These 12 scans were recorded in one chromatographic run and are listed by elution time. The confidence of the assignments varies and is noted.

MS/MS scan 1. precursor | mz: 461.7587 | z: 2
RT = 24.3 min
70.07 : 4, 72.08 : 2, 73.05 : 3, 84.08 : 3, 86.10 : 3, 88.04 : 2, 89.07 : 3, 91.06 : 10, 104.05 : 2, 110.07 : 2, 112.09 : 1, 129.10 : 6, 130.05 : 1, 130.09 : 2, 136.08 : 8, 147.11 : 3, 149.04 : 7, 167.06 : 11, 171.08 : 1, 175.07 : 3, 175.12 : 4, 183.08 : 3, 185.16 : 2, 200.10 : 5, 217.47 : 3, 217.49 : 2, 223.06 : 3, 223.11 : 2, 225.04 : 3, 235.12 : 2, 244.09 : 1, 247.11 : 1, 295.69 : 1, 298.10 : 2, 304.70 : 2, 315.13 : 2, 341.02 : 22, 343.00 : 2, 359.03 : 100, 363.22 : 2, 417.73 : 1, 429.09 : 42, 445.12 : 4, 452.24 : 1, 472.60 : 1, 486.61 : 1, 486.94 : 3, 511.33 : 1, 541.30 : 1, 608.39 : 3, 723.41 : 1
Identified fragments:
- 147.11: y(1) +K
- 511.33: y(4) +HKV
- 608.39: y(5) +P
- 304.70: y(5)^2
- 723.41: y(6) +D
- 200.10: b(2) +AQ
- 315.13: b(3) +D
- 129.10: y(1)-H2O
- 130.09: y(1)-NH3
- 417.73: y(7)-NH3^2
- 183.08: b(2)-NH3
- 298.10: b(3)-NH3
- 70.07: imm P
- 72.08: imm V
- 84.08: imm K-NH3
- 88.04: imm D
- 110.07: imm H
Candidate: AQDPHKVK
Confidence in the match: 60%

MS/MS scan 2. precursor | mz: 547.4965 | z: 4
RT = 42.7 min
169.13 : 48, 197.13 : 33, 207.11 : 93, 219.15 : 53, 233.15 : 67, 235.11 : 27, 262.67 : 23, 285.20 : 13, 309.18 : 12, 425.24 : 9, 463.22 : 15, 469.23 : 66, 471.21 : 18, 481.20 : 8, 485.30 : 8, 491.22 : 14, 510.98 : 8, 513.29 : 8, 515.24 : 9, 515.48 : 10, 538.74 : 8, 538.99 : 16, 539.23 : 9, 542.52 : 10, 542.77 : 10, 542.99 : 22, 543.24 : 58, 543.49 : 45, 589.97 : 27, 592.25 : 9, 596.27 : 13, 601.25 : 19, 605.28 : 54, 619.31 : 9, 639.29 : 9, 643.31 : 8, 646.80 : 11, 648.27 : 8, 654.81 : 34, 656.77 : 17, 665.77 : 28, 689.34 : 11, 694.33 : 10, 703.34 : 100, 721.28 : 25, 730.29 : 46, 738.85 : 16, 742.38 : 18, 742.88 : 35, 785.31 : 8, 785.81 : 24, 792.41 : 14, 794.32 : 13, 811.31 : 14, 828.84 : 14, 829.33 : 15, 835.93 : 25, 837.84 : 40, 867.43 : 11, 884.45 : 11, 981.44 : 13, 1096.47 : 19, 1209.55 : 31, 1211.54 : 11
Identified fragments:
- 471.21: y(8)^2
- 601.25: y(10)^2 +ME
- 665.77: y(11)^2 +E
- 730.29: y(12)^2 +E
- 794.32: y(13)^2 +Q
- 837.84: y(14)^2 +S
- 285.20: b(2) +RK
- 513.29: b(4) +PM
- 592.25: y(10)-H2O^2
- 656.77: y(11)-H2O^2
- 721.28: y(12)-H2O^2
- 785.31: y(13)-H2O^2
- 785.81: y(13)-NH3^2
- 828.84: y(14)-H2O^2
- 829.33: y(14)-NH3^2
- 485.30: a(4)
- 542.99: p-H2O^4
- 543.24: p-NH3^4
- 543.49: p-NH3^4 isotope
Candidate: RKPMSQEEMEFIQRGGPE plus a calcium ion in place of two protons (+37.947 Da), site not determined
Confidence in the match: 30%

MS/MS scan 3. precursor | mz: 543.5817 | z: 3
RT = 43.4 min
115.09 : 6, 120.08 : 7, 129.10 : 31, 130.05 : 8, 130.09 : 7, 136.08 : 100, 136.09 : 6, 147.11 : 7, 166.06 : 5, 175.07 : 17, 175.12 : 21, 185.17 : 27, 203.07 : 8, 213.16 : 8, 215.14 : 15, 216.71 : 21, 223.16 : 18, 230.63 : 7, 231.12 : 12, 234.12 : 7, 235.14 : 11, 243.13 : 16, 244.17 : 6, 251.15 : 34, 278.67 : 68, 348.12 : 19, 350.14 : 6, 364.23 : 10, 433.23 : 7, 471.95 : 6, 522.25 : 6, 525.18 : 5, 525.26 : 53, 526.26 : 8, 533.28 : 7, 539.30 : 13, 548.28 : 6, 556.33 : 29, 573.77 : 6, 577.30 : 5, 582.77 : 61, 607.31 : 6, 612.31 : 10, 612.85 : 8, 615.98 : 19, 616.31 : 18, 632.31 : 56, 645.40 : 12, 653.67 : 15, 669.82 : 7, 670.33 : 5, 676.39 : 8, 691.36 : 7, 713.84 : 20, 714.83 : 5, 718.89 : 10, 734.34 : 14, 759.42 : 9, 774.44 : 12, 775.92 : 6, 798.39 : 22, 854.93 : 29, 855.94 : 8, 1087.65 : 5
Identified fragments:
- 175.12: y(1) +R
- 556.33: y(4) +PQR
- 278.67: y(4)^2
- 525.26: y(9)^2
- 582.77: y(10)^2 +D
- 632.31: y(11)^2 +V
- 713.84: y(12)^2 +Y
- 203.07: b(2) +DS
- 539.30: y(4)-NH3
- 573.77: y(10)-H2O^2
- 348.12: b(3)-H2O
- 175.07: a(2)
- 120.08: imm F
- 136.08: imm Y
Candidate: DSYVDGSSFDPQRR
Confidence in the match: 90%

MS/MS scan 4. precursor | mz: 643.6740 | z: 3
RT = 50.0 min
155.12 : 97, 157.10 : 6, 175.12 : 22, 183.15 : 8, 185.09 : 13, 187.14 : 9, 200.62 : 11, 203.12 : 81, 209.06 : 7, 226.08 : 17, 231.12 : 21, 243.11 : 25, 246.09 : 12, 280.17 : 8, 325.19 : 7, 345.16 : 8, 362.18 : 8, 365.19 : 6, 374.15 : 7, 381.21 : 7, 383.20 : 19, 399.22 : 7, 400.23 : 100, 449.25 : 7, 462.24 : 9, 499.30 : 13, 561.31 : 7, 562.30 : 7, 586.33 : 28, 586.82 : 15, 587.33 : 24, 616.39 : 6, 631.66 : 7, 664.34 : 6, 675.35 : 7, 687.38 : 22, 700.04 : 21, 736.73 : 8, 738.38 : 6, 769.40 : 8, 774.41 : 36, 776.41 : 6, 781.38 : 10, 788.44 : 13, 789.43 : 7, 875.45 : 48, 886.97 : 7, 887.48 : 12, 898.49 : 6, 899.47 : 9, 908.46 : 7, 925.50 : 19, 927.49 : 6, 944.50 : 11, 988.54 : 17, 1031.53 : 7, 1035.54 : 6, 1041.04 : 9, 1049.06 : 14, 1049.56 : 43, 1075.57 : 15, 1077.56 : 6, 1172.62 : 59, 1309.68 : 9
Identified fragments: nothing assigned
Candidate: no confident match

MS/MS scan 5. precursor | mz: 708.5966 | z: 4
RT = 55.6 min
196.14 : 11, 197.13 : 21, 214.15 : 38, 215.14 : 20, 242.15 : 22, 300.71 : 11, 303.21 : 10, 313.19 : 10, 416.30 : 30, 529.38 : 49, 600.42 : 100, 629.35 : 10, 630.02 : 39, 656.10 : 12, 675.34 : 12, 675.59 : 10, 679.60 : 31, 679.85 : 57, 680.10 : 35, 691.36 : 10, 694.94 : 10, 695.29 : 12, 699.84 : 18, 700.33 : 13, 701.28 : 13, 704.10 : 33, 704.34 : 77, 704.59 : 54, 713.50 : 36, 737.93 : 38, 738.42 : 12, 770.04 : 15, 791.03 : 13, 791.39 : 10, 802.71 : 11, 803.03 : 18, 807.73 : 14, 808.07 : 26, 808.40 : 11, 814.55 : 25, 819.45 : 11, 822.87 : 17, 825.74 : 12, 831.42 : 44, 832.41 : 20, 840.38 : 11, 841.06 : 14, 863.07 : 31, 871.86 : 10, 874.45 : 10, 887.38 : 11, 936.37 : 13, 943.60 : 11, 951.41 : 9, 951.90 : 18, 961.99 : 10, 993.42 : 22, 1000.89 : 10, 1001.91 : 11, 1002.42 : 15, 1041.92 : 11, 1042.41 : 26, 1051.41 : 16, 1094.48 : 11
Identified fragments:
- 303.21: y(2) +KR
- 416.30: y(3) +L
- 529.38: y(4) +L
- 600.42: y(5) +A
- 300.71: y(5)^2
- 713.50: y(6) +L
- 814.55: y(7) +T
- 943.60: y(8) +E
- 802.71: y(20)^3
- 840.38: y(21)^3 +L
- 242.15: b(2) +QL
- 313.19: b(3) +A
- 822.87: b(14)^2
- 871.86: b(15)-NH3^2
- 936.37: b(16)-NH3^2
- 1000.89: b(17)-NH3^2
- 1051.41: b(18)-NH3^2
- 214.15: a(2)
- 704.10: p-H2O^4
- 704.34: p-NH3^4
- 704.59: p-NH3^4 isotope
Candidate: QLALEEQHEREGS[Phospho]GDEETLALLKR
Confidence in the match: 60%

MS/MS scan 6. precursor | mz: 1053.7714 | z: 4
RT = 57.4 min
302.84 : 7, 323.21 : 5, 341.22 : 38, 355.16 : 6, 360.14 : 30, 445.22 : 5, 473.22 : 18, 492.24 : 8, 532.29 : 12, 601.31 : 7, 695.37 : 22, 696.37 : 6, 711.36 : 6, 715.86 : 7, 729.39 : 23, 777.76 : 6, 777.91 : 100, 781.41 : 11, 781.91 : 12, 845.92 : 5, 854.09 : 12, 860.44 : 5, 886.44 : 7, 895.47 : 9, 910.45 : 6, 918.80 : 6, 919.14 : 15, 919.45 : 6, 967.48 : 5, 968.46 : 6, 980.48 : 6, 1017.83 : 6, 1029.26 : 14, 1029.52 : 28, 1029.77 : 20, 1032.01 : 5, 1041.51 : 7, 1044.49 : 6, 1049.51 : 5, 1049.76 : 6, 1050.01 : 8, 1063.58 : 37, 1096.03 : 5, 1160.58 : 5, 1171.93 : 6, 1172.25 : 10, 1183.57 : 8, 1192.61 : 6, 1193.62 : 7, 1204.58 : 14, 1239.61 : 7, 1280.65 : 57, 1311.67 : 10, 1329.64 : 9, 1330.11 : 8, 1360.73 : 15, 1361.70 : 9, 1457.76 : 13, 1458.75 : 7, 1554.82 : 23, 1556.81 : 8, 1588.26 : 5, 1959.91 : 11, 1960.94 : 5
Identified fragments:
- 341.22: y(3) +PPK
- 695.37: y(6) +PQE
- 895.47: y(8) +SL
- 1063.58: y(10) +PA
- 532.29: y(10)^2
- 1192.61: y(11) +E
- 1360.73: y(13) +PA
- 1457.76: y(14) +P
- 729.39: y(14)^2
- 1554.82: y(15) +P
- 777.91: y(15)^2
- 1172.25: y(31)^3
- 1204.58: y(32)^3 +P
- 360.14: b(3) +TEE
- 473.22: b(4) +L
- 601.31: b(5) +K
- 1183.57: b(10)
- 1311.67: b(11) +K
- 781.41: b(13)^2 +HL
- 845.92: b(14)^2 +E
- 910.45: b(15)^2 +E
- 1096.03: b(18)^2 +LEE
- 1329.64: b(22)^2
- 323.21: y(3)-H2O
- 715.86: b(12)-H2O^2
- 1280.65: b(22)-H3PO4^2
- 445.22: a(4)
- 1029.26: p-H3PO4^4
- 1049.51: p-NH3^4
- 355.16: internal-PQE
- 492.24: internal-PPPAE
- 711.36: internal-PQVEEK
- 781.91: b(13)^2 isotope
- 1029.52: p-H3PO4^4 isotope
- 1029.77: p-H3PO4^4 2nd isotope
- 1049.76: p-NH3^4 isotope
- 1050.01: p-NH3^4 2nd isotope
- 1193.62: y(11) isotope
Candidate: TEELKPQVEEKHLEELEEKS[Phospho]ATPPPAEPASLPQEPPK
Confidence in the match: 75%
Other possibilities: TEELKPQVEEKHLEELEEKSAT[Phospho]PPPAEPASLPQEPPK - 20%
Too few site-determining ions to place the modification firmly.

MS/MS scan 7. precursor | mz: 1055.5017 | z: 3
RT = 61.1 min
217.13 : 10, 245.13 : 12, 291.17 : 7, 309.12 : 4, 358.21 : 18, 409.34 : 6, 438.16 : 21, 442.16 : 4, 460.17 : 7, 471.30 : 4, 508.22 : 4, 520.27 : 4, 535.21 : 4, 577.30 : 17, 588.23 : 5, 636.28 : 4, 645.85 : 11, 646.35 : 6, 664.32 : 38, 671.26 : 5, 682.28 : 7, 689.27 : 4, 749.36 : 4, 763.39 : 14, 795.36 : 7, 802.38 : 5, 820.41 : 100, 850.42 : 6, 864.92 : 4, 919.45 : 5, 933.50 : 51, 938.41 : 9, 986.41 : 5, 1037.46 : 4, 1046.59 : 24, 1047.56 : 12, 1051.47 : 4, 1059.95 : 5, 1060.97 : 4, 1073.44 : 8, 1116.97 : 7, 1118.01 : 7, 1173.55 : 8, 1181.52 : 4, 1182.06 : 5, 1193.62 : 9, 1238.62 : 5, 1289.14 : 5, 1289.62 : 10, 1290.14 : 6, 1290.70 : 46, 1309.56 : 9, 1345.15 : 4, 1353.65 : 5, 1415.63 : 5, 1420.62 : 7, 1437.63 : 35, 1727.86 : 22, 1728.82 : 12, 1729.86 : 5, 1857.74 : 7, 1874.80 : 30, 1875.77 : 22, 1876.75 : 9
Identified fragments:
- 291.17: y(3) +SGK
- 520.27: y(6) +GTA
- 577.30: y(7) +G
- 664.32: y(8) +S
- 763.39: y(9) +V
- 820.41: y(10) +G
- 933.50: y(11) +I
- 1046.59: y(12) +L
- 1290.70: y(14) +PF
- 645.85: y(14)^2
- 1727.86: y(19)
- 1182.06: y(24)^2
- 1238.62: y(25)^2 +L
- 1289.14: y(26)^2 +T
- 460.17: b(5)
- 588.23: b(6) +Q
- 689.27: b(7) +T
- 1181.52: b(11)
- 1309.56: b(12) +Q
- 1437.63: b(13) +Q
- 1874.80: b(18)
- 986.41: b(19)^2 +P
- 1059.95: b(20)^2 +F
- 919.45: y(20)-H2O^2
- 1173.55: y(24)-NH3^2
- 442.16: b(5)-H2O
- 671.26: b(7)-H2O
- 1420.62: b(13)-NH3
- 1857.74: b(18)-NH3
- 217.13: internal-PF-CO
- 245.13: internal-PF
- 309.12: internal-PN[Ammonia-loss]GG
- 358.21: internal-PFL
- 438.16: internal-PN[Ammonia-loss]GGE
- 471.30: internal-PFLI
- 508.22: internal-QNHQ
- 535.21: internal-PN[Ammonia-loss]GGEP
Candidate: AGDSEQTLQNHQQPN[Ammonia-loss]GGEPFLIGVSGGTASGK
Confidence in the match: 70%

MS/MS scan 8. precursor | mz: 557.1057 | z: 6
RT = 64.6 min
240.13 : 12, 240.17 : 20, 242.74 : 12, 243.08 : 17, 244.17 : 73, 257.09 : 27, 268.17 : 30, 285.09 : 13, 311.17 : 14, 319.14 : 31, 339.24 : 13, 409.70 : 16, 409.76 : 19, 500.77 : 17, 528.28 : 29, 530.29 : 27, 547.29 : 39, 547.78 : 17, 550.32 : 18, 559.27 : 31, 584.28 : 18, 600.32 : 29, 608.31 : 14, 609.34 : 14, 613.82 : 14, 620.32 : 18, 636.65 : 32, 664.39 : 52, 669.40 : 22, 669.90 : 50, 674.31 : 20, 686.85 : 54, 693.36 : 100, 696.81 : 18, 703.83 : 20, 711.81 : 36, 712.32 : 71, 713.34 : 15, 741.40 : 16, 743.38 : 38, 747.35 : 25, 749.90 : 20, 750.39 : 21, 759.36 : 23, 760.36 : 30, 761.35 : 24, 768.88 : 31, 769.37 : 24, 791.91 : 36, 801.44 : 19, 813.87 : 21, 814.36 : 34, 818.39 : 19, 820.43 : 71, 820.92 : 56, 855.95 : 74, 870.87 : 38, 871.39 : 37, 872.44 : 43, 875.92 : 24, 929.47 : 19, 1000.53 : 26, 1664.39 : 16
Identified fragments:
- 244.17: y(2) +PK
- 530.29: y(5) +SQA
- 759.36: y(7) +ND
- 872.44: y(8) +L
- 1000.53: y(9) +K
- 500.77: y(9)^2
- 600.32: y(11)^2 +AQ
- 712.32: y(13)^2 +GE[Cation:Ca]
- 768.88: y(14)^2 +L
- 818.39: y(15)^2 +V
- 636.65: y(18)^3 +SAN
- 319.14: b(3) +NGF
- 608.31: b(11)^2
- 703.83: y(13)-NH3^2
- 760.36: y(14)-NH3^2
- 743.38: b(7)-NH3
Candidate: NGFIQSLKDDPSQSANVLGEAQKLNDSQAPK with a calcium ion in place of two protons (+37.947 Da) (unlocalised)
Confidence in the match: 40%

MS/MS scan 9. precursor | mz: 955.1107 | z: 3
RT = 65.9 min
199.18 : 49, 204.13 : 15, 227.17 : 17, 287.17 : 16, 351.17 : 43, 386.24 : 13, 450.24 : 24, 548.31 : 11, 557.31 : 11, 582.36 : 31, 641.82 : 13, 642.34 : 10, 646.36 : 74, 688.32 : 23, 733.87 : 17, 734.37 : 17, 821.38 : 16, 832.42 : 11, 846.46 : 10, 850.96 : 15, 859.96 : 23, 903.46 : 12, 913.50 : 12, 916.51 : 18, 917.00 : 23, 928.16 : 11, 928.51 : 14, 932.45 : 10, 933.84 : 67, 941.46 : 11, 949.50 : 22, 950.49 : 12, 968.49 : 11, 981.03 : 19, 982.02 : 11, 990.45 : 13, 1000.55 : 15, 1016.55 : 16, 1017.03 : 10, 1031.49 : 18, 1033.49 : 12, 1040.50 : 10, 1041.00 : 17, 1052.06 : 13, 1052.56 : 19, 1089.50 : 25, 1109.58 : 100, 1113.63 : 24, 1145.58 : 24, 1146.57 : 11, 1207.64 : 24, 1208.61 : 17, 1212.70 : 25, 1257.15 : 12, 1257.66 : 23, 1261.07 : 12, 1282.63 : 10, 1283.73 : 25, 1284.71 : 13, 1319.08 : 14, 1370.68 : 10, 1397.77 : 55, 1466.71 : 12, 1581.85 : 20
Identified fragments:
- 688.32: y(6)
- 990.45: y(17)^2
- 1089.50: y(19)^2 +PT
- 1319.08: y(24)^2
- 227.17: b(2) +LI
- 941.46: y(17)-H3PO4^2
- 1040.50: y(19)-H3PO4^2
- 199.18: a(2)
- 1041.00: y(19)-H3PO4^2 isotope
Candidate: LISGDAEPTPEQEEKALLS[Phospho]SPEGEEK
Confidence in the match: 30%
Other possibilities: LISGDAEPTPEQEEKALLSS[Phospho]PEGEEK - 25%
Too few site-determining ions to place the modification firmly.

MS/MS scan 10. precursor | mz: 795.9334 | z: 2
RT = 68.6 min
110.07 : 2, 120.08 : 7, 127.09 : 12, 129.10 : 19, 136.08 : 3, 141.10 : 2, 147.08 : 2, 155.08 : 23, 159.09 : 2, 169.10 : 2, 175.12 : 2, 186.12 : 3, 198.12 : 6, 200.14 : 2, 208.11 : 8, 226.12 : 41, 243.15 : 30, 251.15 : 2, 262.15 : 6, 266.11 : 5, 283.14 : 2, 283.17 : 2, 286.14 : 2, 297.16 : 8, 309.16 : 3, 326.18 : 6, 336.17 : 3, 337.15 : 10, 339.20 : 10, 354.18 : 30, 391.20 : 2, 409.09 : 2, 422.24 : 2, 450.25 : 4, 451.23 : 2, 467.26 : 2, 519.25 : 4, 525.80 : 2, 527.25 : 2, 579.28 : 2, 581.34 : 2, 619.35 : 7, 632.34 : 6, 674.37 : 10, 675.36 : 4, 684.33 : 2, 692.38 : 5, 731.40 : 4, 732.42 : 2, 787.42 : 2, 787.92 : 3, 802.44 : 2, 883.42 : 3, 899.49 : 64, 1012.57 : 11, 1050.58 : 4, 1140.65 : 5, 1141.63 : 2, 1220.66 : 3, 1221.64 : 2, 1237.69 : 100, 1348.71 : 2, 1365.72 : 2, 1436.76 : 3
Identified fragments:
- 175.12: y(1) +R
- 262.15: y(2) +S
- 391.20: y(3) +E
- 519.25: y(4) +Q
- 632.34: y(5) +L
- 731.40: y(6) +V
- 802.44: y(7) +A
- 899.49: y(8) +P
- 450.25: y(8)^2
- 1012.57: y(9) +L
- 1140.65: y(10) +Q
- 1237.69: y(11) +P
- 619.35: y(11)^2
- 1436.76: y(13) +AQ
- 155.08: b(2) +GP
- 226.12: b(3) +A
- 354.18: b(4) +Q
- 451.23: b(5) +P
- 579.28: b(6) +Q
- 692.38: b(7) +L
- 1220.66: y(11)-NH3
- 1348.71: y(12)-NH3
- 208.11: b(3)-H2O
- 336.17: b(4)-H2O
- 337.15: b(4)-NH3
- 674.37: b(7)-H2O
- 675.36: b(7)-NH3
- 127.09: a(2)
- 198.12: a(3)
- 326.18: a(4)
- 787.42: p-NH3^2
- 141.10: internal-PA-CO
- 169.10: internal-PA
- 297.16: internal-PAQ
- 339.20: internal-PQL
- 467.26: internal-QPQL
- 787.92: p-NH3^2 isotope
Candidate: GPAQPQLPAVLQESR
Confidence in the match: 99%

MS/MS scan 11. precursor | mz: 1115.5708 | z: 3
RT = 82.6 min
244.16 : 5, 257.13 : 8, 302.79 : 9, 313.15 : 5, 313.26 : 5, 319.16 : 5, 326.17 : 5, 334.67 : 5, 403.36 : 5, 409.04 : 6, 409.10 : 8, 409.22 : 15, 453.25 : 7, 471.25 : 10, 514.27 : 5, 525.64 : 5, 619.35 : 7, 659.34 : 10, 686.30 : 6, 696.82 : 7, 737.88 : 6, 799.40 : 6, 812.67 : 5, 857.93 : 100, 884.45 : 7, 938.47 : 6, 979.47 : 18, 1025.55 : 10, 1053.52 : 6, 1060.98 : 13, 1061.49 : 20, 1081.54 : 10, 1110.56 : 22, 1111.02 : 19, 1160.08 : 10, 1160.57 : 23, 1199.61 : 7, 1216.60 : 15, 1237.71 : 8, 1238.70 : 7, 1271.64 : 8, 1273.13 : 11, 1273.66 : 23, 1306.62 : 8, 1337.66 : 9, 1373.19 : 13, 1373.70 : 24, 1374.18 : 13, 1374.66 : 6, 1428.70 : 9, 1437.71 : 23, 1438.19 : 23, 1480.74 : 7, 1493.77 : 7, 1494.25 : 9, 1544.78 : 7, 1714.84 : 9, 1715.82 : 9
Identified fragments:
- 409.22: y(3) +YAR
- 319.16: y(5)^2 +ID
- 1714.84: y(16)
- 857.93: y(16)^2
- 979.47: y(19)^2 +GAD
- 1160.08: y(22)^2 +VVY
- 1216.60: y(23)^2 +L
- 1337.66: y(25)^2 +EL
- 1373.19: y(26)^2 +A
- 1493.77: y(28)^2 +LQ
- 257.13: b(3) +AGQ
- 471.25: b(5) +TL
- 799.40: b(8) +QAE
- 1025.55: b(10) +LL
- 1428.70: y(27)-NH3^2
- 453.25: b(5)-H2O
- 1160.57: y(22)^2 isotope
Candidate: AGQTLQAELLVVYGADPGSPDVNGRTPIDYAR via the M+1 peak
Confidence in the match: 85%

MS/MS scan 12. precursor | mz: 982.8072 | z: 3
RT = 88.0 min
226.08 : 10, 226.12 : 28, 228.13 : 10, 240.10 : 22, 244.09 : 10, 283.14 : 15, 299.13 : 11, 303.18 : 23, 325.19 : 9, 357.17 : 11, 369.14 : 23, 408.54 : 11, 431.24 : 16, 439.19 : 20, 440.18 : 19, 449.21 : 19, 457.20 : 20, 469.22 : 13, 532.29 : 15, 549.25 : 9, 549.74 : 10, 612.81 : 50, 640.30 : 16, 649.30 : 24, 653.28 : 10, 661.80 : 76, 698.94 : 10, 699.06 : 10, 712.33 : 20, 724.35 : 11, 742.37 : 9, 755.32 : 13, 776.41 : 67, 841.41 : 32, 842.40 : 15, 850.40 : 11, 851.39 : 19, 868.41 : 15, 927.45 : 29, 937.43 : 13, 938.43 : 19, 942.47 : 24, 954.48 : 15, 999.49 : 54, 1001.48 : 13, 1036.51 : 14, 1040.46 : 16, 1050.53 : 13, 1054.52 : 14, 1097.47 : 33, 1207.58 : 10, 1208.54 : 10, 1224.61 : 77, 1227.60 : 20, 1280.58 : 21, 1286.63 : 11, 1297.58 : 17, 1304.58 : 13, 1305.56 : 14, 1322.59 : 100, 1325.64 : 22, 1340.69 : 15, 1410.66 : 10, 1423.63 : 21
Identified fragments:
- 303.18: y(2) +QR
- 431.24: y(3) +Q
- 532.29: y(4) +T
- 776.41: y(6) +PF
- 1040.46: y(8) +PS[Phospho]
- 1097.47: y(9) +G
- 549.25: y(9)^2
- 1322.59: y(11) +PQ
- 661.80: y(11)^2
- 1423.63: y(12) +T
- 712.33: y(12)^2
- 457.20: b(4)
- 755.32: b(7) +PSN
- 868.41: b(8) +L
- 1054.52: b(10) +SV
- 1297.58: b(12) +NE
- 1410.66: b(13) +L
- 942.47: y(8)-H3PO4
- 999.49: y(9)-H3PO4
- 1224.61: y(11)-H3PO4
- 1304.58: y(11)-H2O
- 1305.56: y(11)-NH3
- 612.81: y(11)-H3PO4^2
- 653.28: y(11)-NH3^2
- 1325.64: y(12)-H3PO4
- 240.10: b(2)-NH3
- 369.14: b(3)-NH3
- 439.19: b(4)-H2O
- 440.18: b(4)-NH3
- 850.40: b(8)-H2O
- 851.39: b(8)-NH3
- 937.43: b(9)-H2O
- 938.43: b(9)-NH3
- 1036.51: b(10)-H2O
- 1280.58: b(12)-NH3
- 226.08: internal-NE-H2O
- 226.12: internal-PQ
- 228.13: internal-NL
- 244.09: internal-NE
- 283.14: internal-PQG
- 299.13: internal-PSN
- 357.17: internal-NEL
Candidate: QQEAPSNLSVNELLTPQGPS[Phospho]PFTQQR
Confidence in the match: 98%

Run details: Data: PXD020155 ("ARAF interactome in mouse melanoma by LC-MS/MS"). Organism of origin: Mus musculus. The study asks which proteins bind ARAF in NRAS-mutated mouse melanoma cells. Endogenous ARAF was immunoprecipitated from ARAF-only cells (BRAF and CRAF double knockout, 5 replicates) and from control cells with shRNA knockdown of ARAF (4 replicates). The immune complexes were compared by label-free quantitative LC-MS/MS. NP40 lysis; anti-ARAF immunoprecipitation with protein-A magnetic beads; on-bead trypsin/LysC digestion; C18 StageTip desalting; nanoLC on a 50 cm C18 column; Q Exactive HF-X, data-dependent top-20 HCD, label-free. Sample details: strain: NRAS-mutated mouse melanoma cells; material: cultured melanoma cells; medium: HAM F-12 with 10% fetal bovine serum; extract: anti-ARAF immunoprecipitation, on-bead tryptic digest. Proteins were digested with trypsin. Fragmentation by HCD; spectra measured on Q Exactive HF-X.